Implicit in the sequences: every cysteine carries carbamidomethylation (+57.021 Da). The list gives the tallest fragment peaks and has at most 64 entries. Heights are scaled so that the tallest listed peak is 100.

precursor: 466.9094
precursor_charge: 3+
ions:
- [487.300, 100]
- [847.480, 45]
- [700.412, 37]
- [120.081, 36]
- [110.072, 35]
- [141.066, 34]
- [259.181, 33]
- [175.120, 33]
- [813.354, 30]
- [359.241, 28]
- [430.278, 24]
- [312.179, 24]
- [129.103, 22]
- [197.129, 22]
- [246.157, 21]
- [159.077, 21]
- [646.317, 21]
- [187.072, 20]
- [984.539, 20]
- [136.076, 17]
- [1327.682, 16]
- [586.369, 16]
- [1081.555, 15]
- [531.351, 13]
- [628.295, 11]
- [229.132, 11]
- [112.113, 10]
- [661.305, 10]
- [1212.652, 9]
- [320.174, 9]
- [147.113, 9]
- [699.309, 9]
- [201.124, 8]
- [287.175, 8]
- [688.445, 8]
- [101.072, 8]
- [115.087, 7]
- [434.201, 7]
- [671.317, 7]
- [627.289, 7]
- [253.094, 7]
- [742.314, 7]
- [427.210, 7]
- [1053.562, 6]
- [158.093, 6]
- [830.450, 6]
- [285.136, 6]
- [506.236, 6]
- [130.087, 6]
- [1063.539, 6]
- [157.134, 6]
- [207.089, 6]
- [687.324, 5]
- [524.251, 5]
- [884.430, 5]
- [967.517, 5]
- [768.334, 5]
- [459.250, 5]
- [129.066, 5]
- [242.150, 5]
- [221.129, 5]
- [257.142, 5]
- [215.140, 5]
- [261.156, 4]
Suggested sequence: ADLS[+27.9949]HFNVGAIAR, moderate
Neutral mass: 1397.706 Da
Peaks accounted for: 101.07: int. GA-28, 110.07: H immonium, 120.08: F immonium, 129.07: int. GA, 158.09: y1-17, 159.08: a2, 175.12: y1, 187.07: b2, 229.13: y2-17, 242.15: int. GAI, 246.16: y2, 253.09: int. S[+27.9949]H, 257.14: int. HF-28, 285.14: int. HF, 359.24: y3, 430.28: y4, 487.30: y5, 586.37: y6, 671.32: a6, 699.31: b6, 700.41: y7, 813.35: b7, 830.45: y8-17, 847.48: y8, 967.52: y9-17, 984.54: y9, 1081.56: y10-18, 1212.65: y11, 1327.68: y12

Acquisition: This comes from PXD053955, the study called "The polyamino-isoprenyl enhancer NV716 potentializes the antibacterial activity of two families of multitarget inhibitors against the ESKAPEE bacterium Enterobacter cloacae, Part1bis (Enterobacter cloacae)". Sample species: Enterobacter cloacae. Conditions of this sample: strain: ATCC 23355; material: cell lysate; extract: streptavidin enrichment of click-labelled proteins. Digestion was done with trypsin. The spectra were recorded on Q Exactive Plus. These are deconvoluted peaks, so an ion of higher charge, the precursor included, can appear at its 1+ m/z.